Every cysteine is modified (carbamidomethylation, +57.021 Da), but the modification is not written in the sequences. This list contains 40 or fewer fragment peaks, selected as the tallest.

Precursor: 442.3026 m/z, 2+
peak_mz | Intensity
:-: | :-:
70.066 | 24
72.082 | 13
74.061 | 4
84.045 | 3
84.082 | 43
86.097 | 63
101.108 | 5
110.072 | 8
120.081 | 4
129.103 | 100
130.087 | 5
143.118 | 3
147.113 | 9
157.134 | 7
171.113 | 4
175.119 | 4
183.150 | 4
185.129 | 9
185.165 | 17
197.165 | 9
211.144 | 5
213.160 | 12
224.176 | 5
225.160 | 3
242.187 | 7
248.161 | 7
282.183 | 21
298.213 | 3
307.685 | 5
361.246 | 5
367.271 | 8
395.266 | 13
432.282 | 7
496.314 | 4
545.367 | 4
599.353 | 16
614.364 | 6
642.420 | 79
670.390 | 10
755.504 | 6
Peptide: KLPLAITK (confidence 99%)
Mods: none | Chemical formula: C42H78N10O10 | Calculated mass: 882.5902 Da | Intensity explained: 78%
Annotated peaks:
m/z 70.066: Imm-P
m/z 74.061: Imm-T
m/z 84.082: Imm-K-NH3
m/z 86.097: Imm-L/I
m/z 101.108: a1
m/z 129.103: y1-H2O
m/z 130.087: y1-NH3
m/z 147.113: y1
m/z 157.134: internal-LA-CO
m/z 183.150: internal-LP-CO
m/z 185.129: internal-LA
m/z 211.144: internal-LP
m/z 224.176: b2-H2O
m/z 225.160: b2-NH3
m/z 242.187: b2
m/z 248.161: y2
m/z 282.183: internal-PLA
m/z 298.213: internal-LAI
m/z 361.246: y3
m/z 395.266: internal-LPLA
m/z 432.282: y4
m/z 496.314: internal-PLAIT
m/z 545.367: y5
m/z 642.420: y6
m/z 755.504: y7

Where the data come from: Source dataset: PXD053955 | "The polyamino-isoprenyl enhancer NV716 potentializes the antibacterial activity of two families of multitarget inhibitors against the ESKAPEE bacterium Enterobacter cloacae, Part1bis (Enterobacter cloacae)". Sample source (organism): Enterobacter cloacae. The sample: strain: ATCC 23355; material: cell lysate; extract: streptavidin enrichment of click-labelled proteins. Proteolysis: trypsin. Source instrument: Q Exactive Plus. The software merged each recognised isotope cluster into one peak at charge 1.